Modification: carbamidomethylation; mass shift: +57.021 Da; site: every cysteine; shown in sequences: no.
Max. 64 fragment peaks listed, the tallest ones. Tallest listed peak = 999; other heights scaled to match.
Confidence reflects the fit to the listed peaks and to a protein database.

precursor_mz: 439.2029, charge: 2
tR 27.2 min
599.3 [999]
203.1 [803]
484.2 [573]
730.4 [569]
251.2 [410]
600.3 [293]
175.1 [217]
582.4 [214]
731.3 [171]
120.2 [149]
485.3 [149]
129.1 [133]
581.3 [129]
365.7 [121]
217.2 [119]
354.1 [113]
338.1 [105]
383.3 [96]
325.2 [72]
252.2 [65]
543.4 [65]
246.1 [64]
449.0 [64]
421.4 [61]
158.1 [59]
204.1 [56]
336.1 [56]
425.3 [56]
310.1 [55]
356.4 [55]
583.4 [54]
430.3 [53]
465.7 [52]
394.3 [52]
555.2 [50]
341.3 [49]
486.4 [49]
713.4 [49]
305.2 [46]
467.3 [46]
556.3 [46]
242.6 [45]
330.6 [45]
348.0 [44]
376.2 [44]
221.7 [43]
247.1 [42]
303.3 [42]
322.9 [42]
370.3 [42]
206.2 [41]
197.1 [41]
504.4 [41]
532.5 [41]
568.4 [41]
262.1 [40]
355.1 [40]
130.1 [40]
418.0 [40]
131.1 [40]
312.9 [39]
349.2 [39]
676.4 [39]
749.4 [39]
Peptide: FMDTHAR
P(correct): 0.99
Modified residues: none
Chemical formula: C37H56N12O11S
Calculated mass: 876.3912 Da
Precursor error: +0.0 ppm
Precursor neutral mass: 876.391 Da
Order taken from the database: none
Peak assignments:
| m/z | ion |
|---|---|
| 599.3 | y5 |
| 484.2 | y4 |
| 730.4 | y6 |
| 251.2 | a2 |
| 600.3 | y5 iso1 |
| 175.1 | y1 |
| 731.3 | y6 iso1 |
| 485.3 | y4 iso1 |
| 581.3 | y5-H2O |
| 365.7 | y6++ |
| 383.3 | y3 |
| 246.1 | y2 |
| 158.1 | y1-NH3 |
| 394.3 | b3 |
| 376.2 | b3-H2O |

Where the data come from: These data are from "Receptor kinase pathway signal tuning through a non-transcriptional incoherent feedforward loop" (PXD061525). Sample origin: Arabidopsis thaliana. Sample details: treatment: CLE45 peptide; material: roots; dose: 20 nM; time: 3 h treatment; extract: anti-GFP immunoprecipitate, gel lane 15-250 kDa. The digest was prepared with trypsin. Recorded on Orbitrap Fusion. Fragment m/z values are accurate only to about 0.5.